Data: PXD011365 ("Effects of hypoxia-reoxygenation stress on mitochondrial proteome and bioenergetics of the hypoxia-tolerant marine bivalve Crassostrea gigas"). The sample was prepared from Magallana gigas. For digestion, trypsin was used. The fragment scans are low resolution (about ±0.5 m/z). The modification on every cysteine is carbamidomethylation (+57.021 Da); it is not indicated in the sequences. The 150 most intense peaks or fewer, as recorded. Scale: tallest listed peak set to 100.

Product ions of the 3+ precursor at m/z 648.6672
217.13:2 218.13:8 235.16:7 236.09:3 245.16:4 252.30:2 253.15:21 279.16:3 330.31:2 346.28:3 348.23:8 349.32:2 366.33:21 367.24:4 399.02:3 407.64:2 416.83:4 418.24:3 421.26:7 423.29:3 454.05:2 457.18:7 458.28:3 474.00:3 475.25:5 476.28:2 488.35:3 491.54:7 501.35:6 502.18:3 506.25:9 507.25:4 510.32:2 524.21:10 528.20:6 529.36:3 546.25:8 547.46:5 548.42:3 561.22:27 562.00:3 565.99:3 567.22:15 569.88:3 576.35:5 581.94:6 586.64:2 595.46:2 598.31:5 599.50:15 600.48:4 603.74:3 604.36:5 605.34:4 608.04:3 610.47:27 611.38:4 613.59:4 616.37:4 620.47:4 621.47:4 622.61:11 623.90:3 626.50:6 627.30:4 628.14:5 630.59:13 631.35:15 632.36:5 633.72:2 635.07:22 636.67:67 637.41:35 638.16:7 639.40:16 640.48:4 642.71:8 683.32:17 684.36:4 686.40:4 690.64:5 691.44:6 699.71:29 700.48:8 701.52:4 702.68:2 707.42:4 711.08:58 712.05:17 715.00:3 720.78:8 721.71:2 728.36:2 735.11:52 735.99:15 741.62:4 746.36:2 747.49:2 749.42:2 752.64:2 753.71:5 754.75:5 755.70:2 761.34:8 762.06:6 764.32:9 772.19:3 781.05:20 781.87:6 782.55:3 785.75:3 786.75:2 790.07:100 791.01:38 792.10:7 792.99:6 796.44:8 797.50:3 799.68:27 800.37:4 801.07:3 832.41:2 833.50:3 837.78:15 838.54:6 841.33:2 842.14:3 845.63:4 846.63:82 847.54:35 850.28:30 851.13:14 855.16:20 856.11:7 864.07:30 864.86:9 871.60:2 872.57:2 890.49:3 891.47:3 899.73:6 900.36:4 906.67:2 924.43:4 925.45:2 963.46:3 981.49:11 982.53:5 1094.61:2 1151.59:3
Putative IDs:
- DHLGTPATGIGQIHQAEAK (99%)
Chemical formula: C83H134N26O28
Matched intensity: 45%
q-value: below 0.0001
Measured neutral mass: 1942.980 Da
Order not shown by the fragments: P6-T8, A18-K19
Fragment matches:
| m/z | ion |
|---|---|
| 790.07 | y16(2+) |
| 846.63 | y17(2+) |
| 711.08 | y14(2+) |
| 864.07 | b17(2+) |
| 850.28 | b9 |
| 699.71 | b14(2+) |
| 610.47 | y18(3+) |
| 799.68 | b16(2+) |
| 366.33 | b3 |
| 253.15 | b2 |
| 855.16 | b17-18(2+) |
| 781.05 | y16-18(2+) |
| 683.32 | y6 |
| 631.35 | b13(2+) |
| 851.13 | b9 iso1 |
| 981.49 | y9 |
| 622.61 | b13-18(2+) |
| 524.21 | b5 |
| 506.25 | b5-18 |
| 764.32 | b15(2+) |
| 348.23 | b3-18 |
| 218.13 | y2 |
| 642.71 | parent-18(3+) |
| 796.44 | y7 |
| 546.25 | y5 |
| 982.53 | y9 iso1 |
| 924.43 | y8 |
| 684.36 | y6 iso1 |
| 367.24 | b3 iso1 |
| 507.25 | b5-18 iso1 |
| 1151.59 | y11 |
| 423.29 | b4 |
| 797.50 | y7 iso1 |
| 1094.61 | y10 |
| 925.45 | y8 iso1 |